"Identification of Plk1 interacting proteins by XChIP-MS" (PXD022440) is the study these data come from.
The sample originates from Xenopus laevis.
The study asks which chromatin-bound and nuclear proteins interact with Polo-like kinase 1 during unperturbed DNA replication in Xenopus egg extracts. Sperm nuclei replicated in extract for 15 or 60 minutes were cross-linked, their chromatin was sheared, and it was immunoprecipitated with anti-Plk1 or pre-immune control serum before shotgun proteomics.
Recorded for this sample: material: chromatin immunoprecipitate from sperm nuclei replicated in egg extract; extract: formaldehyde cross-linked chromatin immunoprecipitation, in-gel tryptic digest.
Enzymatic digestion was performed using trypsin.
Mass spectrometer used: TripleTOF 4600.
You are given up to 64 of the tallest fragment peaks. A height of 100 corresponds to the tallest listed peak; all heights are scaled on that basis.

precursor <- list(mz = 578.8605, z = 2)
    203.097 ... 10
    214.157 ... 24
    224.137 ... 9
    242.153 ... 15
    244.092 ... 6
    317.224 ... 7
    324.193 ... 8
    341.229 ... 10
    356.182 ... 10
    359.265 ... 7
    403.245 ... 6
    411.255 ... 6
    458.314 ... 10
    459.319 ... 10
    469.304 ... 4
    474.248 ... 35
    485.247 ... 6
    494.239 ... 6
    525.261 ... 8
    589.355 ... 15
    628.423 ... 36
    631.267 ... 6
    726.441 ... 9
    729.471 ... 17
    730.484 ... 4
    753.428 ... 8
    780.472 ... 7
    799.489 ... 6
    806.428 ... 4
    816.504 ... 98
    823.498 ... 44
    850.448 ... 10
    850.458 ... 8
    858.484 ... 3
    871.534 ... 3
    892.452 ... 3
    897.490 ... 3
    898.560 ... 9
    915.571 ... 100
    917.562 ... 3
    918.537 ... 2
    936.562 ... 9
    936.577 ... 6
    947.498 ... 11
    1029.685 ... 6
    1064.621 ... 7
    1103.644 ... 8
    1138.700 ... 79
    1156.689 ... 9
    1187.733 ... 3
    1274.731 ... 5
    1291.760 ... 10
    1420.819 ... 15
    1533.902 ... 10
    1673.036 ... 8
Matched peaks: 458.31 -> y4 | 628.42 -> y6 | 729.47 -> y7 | 816.50 -> y8 | 915.57 -> y9 | 242.15 -> b2 | 324.19 -> b3-NH3 | 214.16 -> a2
Top candidate: QLVSTGLGLLR [high, 99%]
Mods: none; Matched intensity: 40%; Precursor neutral mass: 1155.706 Da